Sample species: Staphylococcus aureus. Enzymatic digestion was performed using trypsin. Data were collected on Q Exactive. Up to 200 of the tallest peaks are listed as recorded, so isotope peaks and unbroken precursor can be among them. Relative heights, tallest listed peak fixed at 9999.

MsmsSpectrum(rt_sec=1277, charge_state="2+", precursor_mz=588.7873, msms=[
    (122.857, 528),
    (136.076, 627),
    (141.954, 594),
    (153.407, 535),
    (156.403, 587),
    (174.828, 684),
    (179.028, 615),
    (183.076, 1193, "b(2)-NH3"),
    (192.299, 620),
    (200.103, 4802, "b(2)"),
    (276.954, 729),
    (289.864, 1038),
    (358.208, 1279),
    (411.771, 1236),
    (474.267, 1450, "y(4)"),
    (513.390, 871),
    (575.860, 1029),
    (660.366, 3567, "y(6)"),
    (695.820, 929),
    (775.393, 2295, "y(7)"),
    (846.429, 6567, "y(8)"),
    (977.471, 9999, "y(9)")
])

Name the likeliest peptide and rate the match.
AQMADSVNNVK
Probability correct: 99%